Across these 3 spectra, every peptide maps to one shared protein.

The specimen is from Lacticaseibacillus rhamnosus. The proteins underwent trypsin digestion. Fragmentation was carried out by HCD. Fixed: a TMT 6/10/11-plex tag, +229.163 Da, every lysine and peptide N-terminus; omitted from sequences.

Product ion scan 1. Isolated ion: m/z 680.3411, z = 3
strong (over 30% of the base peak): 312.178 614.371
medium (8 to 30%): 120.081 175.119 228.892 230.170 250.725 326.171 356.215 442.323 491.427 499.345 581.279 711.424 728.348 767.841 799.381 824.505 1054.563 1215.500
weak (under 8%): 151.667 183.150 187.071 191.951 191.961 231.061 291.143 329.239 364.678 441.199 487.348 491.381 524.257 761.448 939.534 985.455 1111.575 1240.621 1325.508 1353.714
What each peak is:
  175.119 y1+ +R
  312.178 y2+ +H
  524.257 y4+ +PD
  581.279 y5+ +G
  291.143 y5++
  728.348 y6+ +F
  364.678 y6++
  799.381 y7+ +A
  985.455 y9+ +GE
  1215.500 y11+ +DD
  329.239 b1+ +V
  442.323 b2+ +L
  499.345 b3+ +G
  614.371 b4+ +D
  711.424 b5+ +P
  824.505 b6+ +I
  939.534 b7+ +D
  1054.563 b8+ +D
  1111.575 b9+ +G
  1240.621 b10+ +E
  187.071 GE internal
  231.061 DD internal
  326.171 DPI internal
  441.199 DPID internal
  120.081 imm. F
  230.170 intact tag
Peptide candidates:
#1 VLGDPIDDGEAFGPDHR | 99%

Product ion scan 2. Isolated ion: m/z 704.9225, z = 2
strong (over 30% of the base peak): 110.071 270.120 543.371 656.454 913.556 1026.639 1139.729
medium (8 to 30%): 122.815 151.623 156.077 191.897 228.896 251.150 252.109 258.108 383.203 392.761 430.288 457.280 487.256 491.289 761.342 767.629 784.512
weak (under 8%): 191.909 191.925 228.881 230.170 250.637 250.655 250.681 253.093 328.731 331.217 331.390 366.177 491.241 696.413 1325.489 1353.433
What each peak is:
  270.120 y2+ +HN
  383.203 y3+ +I
  331.217 b1+ +T
  430.288 b2+ +V
  543.371 b3+ +L
  656.454 b4+ +I
  784.512 b5+ +Q
  913.556 b6+ +E
  1026.639 b7+ +L
  1139.729 b8+ +I
  252.109 y2-H2O+
  253.093 y2-NH3+
  366.177 y3-NH3+
  696.413 precursor-NH3++
  251.150 IH internal
  258.108 QE internal
  110.071 imm. H
  230.170 intact tag
Peptide candidates:
#1 TVLIQELIHN | 99%

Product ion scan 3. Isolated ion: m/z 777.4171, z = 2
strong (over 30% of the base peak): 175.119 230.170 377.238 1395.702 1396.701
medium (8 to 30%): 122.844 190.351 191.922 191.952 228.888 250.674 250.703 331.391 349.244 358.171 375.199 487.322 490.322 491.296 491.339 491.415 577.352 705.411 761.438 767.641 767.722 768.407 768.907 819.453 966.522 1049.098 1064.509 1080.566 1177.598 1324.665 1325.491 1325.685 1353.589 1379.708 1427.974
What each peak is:
  175.119 y1+ +R
  375.199 y3+ +AE
  1064.509 y9+
  1177.598 y10+ +L
  377.238 b1+ +F
  490.322 b2+ +L
  577.352 b3+ +S
  705.411 b4+ +Q
  819.453 b5+ +N
  966.522 b6+ +F
  1080.566 b7+ +N
  1379.708 b10+ +VAE
  358.171 y3-NH3+
  349.244 a1+
  768.407 precursor-H2O++
  768.907 precursor-NH3++
  230.170 intact tag
Peptide candidates:
#1 FLSQNFNVAER | 99%

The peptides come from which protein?
ATP synthase subunit beta (atpD, A0A171J9P8).

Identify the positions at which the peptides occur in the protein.
VLGDPIDDGEAFGPDHR (95-111), TVLIQELIHN (162-171), FLSQNFNVAER (406-416).

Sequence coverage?
Sequence coverage: 38/488 residues, 8%.